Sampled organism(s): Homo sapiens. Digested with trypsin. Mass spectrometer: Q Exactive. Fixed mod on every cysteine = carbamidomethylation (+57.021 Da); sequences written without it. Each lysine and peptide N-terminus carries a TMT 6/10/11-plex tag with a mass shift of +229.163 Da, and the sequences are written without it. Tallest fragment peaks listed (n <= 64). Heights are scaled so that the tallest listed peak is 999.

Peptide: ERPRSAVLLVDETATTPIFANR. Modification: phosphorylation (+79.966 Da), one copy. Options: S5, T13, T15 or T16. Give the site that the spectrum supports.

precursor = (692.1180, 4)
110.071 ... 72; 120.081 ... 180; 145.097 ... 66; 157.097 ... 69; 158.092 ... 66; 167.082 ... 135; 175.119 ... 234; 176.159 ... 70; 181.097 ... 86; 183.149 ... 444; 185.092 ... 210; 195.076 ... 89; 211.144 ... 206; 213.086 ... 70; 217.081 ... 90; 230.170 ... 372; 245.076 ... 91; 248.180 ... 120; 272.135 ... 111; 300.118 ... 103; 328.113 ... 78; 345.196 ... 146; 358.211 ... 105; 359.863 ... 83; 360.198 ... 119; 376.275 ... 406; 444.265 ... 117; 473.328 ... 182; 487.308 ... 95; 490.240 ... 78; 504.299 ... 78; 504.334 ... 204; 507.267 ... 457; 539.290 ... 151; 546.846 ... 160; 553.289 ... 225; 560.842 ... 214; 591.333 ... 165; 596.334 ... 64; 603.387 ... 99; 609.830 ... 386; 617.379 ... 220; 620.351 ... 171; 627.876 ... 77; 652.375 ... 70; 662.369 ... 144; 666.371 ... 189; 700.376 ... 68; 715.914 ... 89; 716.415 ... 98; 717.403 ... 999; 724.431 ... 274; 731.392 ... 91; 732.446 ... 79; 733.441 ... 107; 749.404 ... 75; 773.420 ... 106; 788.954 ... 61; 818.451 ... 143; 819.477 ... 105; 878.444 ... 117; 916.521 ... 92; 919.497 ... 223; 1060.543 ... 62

Checked against b7 2+ at 553.289, b8 2+ at 609.830 and b9 2+ at 666.371: S5 fits, no fit for T13. The modification must be on S5, not on T15, to fit b7 2+ at 553.289, b8 2+ at 609.830 and y8 at 919.497. b7 2+ at 553.289, b8 2+ at 609.830 and y8 at 919.497 will fit S5 but will not fit T16. The residue carrying it is S5: ERPRS[Phospho]AVLLVDETATTPIFANR.

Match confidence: firm
Fragment ions: 120.081 is imm F, 158.092 is y1-NH3, 175.119 is y1, 183.149 is int. PI-CO, 211.144 is int. PI, 217.081 is int. DE-CO, 230.170 is intact tag, 245.076 is int. DE, 272.135 is y2-NH3, 358.211 is int. PIF, 360.198 is y3, 490.240 is y4-NH3, 504.299 is b7-H3PO4 2+, 507.267 is y4, 553.289 is b7 2+, 560.842 is b8-H3PO4 2+, 609.830 is b8 2+, 617.379 is b9-H3PO4 2+, 620.351 is y5, 666.371 is b9 2+, 700.376 is y6-NH3, 717.403 is y6, 724.431 is b11-H3PO4 2+, 773.420 is b11 2+, 788.954 is b12-H3PO4 2+, 818.451 is y7, 919.497 is y8